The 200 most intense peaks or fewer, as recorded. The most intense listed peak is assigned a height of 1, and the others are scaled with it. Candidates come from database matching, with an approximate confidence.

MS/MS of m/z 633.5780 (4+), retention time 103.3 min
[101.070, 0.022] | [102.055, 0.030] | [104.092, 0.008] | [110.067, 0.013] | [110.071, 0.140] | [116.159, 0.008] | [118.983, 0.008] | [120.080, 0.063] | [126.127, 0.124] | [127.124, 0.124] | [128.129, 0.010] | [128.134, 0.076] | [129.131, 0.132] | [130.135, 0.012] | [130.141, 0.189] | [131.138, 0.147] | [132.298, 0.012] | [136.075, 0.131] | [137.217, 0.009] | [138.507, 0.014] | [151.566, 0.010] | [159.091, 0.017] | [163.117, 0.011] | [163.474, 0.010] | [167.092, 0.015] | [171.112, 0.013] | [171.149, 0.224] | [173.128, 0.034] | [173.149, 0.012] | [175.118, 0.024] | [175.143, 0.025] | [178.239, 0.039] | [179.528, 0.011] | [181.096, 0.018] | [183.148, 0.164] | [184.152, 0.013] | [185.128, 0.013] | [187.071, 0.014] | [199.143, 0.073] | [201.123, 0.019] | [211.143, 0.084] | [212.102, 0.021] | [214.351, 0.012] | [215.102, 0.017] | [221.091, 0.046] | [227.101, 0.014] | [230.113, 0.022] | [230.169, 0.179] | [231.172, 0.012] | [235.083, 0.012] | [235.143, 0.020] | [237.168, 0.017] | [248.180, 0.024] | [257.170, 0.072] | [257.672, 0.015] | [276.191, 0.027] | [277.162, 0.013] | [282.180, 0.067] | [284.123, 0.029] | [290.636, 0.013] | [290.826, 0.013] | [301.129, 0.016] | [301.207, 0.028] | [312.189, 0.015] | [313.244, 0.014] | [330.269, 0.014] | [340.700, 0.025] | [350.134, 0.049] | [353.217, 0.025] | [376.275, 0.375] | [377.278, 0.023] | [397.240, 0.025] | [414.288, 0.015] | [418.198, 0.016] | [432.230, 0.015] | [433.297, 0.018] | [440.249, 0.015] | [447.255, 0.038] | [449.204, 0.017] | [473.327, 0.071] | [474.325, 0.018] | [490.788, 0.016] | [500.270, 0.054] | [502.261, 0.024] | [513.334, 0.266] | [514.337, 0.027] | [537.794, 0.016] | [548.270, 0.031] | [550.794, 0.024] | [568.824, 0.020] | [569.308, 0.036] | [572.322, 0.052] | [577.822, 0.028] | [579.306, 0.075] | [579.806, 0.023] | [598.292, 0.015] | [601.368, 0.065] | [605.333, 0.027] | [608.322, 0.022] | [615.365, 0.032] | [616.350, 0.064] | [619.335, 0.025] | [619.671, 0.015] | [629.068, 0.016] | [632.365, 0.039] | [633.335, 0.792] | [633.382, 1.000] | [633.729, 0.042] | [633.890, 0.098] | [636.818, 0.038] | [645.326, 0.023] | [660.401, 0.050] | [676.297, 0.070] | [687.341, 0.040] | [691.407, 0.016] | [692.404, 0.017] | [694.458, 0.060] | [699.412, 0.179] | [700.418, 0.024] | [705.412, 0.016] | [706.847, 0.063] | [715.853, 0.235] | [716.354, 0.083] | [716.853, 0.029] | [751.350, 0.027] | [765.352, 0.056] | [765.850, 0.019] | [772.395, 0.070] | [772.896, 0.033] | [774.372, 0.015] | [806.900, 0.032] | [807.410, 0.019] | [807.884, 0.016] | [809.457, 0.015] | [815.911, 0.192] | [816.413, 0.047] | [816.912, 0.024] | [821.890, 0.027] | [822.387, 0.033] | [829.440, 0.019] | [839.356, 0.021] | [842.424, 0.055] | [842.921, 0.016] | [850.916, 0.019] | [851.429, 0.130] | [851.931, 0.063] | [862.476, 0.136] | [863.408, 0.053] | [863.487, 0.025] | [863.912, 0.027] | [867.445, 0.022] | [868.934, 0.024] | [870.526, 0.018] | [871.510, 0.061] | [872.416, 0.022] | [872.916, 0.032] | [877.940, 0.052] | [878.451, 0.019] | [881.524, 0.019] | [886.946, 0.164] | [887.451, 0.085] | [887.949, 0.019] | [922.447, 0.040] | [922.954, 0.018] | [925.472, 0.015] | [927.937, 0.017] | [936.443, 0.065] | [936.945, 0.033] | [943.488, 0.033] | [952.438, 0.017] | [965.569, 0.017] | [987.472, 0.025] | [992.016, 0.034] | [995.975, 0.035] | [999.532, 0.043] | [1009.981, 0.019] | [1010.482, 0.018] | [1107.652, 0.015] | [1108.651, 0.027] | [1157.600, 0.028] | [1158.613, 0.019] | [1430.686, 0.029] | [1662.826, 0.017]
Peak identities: 376.275 is y1+ | 513.334 is y2+ | 257.170 is y2++ | 660.401 is y3+ | 619.335 is y12+++ | 432.230 is b2+ | 676.297 is b4+ | 839.356 is b5+ | 952.438 is b6+ | 765.352 is b10++ | 821.890 is b11++ | 872.416 is b12++ | 936.443 is b13++ | 1009.981 is b14++ | 863.408 is b12-H2O++ | 927.937 is b13-NH3++ | 629.068 is p-H2O++++ | 101.070 is imm. Q | 102.055 is imm. E | 110.071 is imm. H | 120.080 is imm. F | 136.075 is imm. Y | 230.169 is cleaved tag | 126.127 is reporter | 127.124 is reporter | 128.129 is reporter | 128.134 is reporter | 129.131 is reporter | 130.135 is reporter | 130.141 is reporter | 131.138 is reporter | 231.172 is cleaved tag 13C | 257.672 is y2++ 13C | 377.278 is y1+ 13C | 514.337 is y2+ 13C | 619.671 is y12+++ 13C | 765.850 is b10++ 13C | 822.387 is b11++ 13C | 863.912 is b12-H2O++ 13C | 872.916 is b12++ 13C | 936.945 is b13++ 13C | 1010.482 is b14++ 13C
Candidate sequences:
1. (tmt)-SDEDYLYREELTQFHK(tmt), 99%
Formula: C108[13C]8H173N25[15N]2O36
Calculated mass: 2530.2746 Da
Matched intensity: 29%
Backbone bonds with an ion: 10 of 15
Source protein: NADPH--cytochrome P450 reductase (POR, A0ABI7WFJ3)
Position in protein: 691-706
Species: Felis catus
Measured neutral mass: 2530.283 Da

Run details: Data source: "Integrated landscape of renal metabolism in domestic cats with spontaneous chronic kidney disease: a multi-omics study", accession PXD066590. The sample was taken from Felis catus. Experimental condition: material: kidney cortex. Enzymatic digestion was performed using trypsin. The experiment used Orbitrap Fusion Lumos as its mass spectrometer.